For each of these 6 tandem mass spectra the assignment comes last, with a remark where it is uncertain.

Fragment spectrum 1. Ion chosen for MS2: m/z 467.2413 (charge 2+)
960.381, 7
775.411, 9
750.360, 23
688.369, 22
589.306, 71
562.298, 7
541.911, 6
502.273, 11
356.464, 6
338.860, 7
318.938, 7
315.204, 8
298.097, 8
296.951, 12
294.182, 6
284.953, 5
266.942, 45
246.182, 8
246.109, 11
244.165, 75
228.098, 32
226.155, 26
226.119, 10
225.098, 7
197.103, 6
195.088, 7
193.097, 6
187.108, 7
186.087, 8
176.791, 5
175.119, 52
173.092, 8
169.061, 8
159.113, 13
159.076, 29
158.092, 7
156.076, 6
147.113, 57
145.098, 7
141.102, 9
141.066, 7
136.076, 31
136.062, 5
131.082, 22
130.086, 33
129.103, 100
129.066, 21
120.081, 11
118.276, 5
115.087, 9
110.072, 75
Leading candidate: TGSVSGAQAR
Posterior probability: 90%
Ion assignments:
y1	175.12
y5	502.27
y6	589.31
y7	688.37
y8	775.41
b2	159.08
b3	246.11
y1-NH3	158.09
b2-H2O	141.07
b3-H2O	228.10
a2	131.08

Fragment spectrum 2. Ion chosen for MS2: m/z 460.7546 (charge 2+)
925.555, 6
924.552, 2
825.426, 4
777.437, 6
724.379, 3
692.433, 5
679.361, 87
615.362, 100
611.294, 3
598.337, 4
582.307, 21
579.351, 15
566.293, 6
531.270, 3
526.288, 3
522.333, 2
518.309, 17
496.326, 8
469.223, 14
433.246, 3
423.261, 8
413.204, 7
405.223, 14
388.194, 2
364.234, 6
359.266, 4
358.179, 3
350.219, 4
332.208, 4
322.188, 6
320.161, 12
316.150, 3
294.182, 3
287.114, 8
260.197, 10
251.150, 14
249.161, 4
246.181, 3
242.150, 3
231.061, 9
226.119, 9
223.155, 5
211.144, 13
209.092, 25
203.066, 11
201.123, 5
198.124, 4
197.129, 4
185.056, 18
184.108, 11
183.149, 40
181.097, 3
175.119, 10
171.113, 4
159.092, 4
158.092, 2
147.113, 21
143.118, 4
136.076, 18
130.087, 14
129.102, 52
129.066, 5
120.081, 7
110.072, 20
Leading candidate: AGLPLM[+15.9949]FR
Posterior probability: 95%
Ion assignments:
y1	175.12
y2	322.19
y3	469.22
y4	582.31
y5	679.36
b2	129.07
b3	242.15
y1-NH3	158.09
y3-CH4SO	405.22
y4-CH4SO	518.31
y5-CH4SO	615.36
int PLM[+15.9949]	358.18
F immonium	120.08

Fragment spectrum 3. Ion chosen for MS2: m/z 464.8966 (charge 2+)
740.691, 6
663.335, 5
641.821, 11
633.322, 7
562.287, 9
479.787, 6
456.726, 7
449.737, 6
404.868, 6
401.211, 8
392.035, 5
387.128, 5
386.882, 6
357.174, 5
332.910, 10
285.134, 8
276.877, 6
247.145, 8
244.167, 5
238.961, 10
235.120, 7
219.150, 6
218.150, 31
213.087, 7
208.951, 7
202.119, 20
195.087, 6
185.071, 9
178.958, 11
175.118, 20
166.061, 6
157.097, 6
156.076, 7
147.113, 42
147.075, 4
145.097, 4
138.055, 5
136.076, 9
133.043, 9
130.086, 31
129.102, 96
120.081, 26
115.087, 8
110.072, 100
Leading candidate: unknown

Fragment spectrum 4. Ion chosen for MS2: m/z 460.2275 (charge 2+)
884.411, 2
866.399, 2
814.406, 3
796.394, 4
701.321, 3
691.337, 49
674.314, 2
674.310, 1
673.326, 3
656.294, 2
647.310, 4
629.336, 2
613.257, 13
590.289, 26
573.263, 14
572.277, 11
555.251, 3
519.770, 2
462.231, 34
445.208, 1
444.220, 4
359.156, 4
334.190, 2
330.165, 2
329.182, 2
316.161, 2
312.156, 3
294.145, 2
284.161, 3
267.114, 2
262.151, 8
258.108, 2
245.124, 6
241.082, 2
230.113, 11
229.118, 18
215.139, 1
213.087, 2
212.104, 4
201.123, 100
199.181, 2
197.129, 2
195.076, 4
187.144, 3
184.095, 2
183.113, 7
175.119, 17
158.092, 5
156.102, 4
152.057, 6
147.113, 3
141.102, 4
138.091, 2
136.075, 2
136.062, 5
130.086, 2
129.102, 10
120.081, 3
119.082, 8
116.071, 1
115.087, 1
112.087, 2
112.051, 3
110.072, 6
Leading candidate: DLTQEASR
Posterior probability: 85%
Ion assignments:
y1	175.12
y2	262.15
y4	462.23
y5	590.29
y6	691.34
b2	229.12
b3	330.17
y1-NH3	158.09
y2-NH3	245.12
y3-NH3	316.16
y4-H2O	444.22
y4-NH3	445.21
y5-H2O	572.28
y5-NH3	573.26
y6-H2O	673.33
y6-NH3	674.31
b3-H2O	312.16
a2	201.12
int LT-CO	187.14
int LT-H2O	197.13
int TQ-H2O	212.10
int LT	215.14
int TQ	230.11
int QE	258.11
int TQE	359.16
R-NH3 immonium	112.09

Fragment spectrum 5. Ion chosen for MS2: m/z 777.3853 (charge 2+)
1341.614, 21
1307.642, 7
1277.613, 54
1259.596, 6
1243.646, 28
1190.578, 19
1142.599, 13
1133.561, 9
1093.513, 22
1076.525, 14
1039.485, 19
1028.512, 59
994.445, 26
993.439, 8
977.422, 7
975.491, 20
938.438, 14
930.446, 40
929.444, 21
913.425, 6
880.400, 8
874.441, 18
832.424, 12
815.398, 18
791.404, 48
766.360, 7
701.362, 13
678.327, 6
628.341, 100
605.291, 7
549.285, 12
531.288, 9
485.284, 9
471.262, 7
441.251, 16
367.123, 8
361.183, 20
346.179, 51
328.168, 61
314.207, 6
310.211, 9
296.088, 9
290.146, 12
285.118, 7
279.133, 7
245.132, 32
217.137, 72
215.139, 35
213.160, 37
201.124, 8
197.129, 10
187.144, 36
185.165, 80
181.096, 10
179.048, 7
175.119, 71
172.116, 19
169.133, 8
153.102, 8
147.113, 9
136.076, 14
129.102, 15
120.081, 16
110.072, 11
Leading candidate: none found

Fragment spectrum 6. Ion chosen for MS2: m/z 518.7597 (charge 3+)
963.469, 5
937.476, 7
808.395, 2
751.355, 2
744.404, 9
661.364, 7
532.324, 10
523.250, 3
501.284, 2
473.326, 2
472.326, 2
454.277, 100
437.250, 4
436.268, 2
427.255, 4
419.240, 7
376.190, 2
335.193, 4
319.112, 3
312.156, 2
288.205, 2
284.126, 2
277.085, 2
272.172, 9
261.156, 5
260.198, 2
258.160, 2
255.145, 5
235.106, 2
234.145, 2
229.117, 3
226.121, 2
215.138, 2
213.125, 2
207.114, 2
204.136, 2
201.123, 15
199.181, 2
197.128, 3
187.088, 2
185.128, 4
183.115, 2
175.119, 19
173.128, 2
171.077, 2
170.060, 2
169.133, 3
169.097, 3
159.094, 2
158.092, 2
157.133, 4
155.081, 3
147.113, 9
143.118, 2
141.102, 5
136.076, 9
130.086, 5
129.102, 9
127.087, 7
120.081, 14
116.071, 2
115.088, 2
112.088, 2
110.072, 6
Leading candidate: unassigned

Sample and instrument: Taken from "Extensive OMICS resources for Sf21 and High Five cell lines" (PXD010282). Species in the dataset: Spodoptera frugiperda and Trichoplusia ni. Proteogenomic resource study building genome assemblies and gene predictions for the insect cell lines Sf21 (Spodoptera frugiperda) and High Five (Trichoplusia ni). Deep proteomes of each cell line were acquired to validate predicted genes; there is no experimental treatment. Digestion protease: trypsin. Fragments with a clear isotope pattern were recalculated as singly charged ions.